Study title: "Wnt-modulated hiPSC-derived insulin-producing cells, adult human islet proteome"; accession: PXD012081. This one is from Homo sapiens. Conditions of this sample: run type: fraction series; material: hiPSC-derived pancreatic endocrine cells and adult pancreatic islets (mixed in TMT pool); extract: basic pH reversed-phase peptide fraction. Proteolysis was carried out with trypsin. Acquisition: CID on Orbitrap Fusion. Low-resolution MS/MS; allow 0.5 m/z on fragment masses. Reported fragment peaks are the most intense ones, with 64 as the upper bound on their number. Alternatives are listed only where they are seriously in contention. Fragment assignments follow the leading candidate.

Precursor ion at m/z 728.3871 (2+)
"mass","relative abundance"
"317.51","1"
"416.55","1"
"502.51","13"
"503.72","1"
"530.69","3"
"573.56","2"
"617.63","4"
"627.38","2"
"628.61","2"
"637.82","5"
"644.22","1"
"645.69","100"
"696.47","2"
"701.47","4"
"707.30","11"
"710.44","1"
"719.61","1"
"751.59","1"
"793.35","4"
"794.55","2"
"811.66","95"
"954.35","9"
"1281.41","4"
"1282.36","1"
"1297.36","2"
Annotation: b4 645.69; y7 811.66; y4 or a3 502.51; b7 954.35; b3 530.69; b4-H2O 627.38; b2 416.55
Possible peptides:
#1 [+229.1629]-SVNDPPDVLDR [firm, 99%]
PTMs: a TMT 6/10/11-plex tag on the N-terminus
Molecular formula: C59[13C]4H103N16[15N]O22
Intensity explained: 82%
From protein: Interleukin enhancer-binding factor 3 (ILF3, Q12906)
Location: 190-200
Neutral mass: 1454.760 Da
Termini: one end was not made by the enzyme
Residues the ladder does not order: S1-V2, P5-D7, V8-R11